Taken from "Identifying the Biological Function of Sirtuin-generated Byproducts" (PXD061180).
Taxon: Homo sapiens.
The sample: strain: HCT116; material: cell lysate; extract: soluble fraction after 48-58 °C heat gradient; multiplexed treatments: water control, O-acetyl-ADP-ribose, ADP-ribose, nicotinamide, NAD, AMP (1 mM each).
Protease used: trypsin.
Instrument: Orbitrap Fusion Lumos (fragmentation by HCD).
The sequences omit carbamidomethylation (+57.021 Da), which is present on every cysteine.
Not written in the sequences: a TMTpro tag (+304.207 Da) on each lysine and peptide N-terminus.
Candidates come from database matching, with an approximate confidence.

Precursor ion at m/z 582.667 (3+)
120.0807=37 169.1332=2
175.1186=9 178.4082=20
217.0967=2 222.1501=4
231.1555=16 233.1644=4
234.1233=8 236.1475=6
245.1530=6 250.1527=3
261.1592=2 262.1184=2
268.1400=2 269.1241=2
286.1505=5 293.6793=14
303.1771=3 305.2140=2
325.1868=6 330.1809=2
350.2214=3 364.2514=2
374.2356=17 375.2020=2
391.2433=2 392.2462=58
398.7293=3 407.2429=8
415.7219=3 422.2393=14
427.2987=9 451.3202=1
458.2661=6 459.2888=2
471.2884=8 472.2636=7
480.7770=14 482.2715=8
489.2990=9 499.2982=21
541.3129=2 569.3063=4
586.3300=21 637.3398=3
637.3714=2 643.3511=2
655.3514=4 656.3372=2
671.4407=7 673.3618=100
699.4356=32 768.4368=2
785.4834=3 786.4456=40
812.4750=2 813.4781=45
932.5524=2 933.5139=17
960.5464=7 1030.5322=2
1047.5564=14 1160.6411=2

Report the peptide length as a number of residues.
A total of 13 residues.

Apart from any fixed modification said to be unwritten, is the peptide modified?
No, there is none to report.

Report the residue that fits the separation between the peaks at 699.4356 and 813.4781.
Gap of 114.0425 observed, consistent with residue mass 114.0429 for asparagine (N).

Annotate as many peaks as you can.
175.1186 y1
303.1771 y2
499.2982 y4
250.1527 y4(2+)
586.3300 y5
673.3618 y6
786.4456 y7
933.5139 y8
1047.5564 y9
392.2462 b1
489.2990 b2
699.4356 b4
813.4781 b5
960.5464 b6
286.1505 y2-NH3
482.2715 y4-NH3
569.3063 y5-NH3
655.3514 y6-H2O
656.3372 y6-NH3
768.4368 y7-H2O
1030.5322 y9-NH3
471.2884 b2-H2O
364.2514 a1
671.4407 a4
785.4834 a5
932.5524 a6
233.1644 FL-CO internal
234.1233 NF-CO internal
261.1592 FL internal
262.1184 NF internal
325.1868 PLN internal
375.2020 LNF internal
422.2393 PPLN internal
120.0807 immonium F
305.2140 cleaved tag

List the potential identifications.
1. SPPLNFLSSPVQR (prob. 0.99)

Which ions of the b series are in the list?
b1, b2, b4, b5 and b6.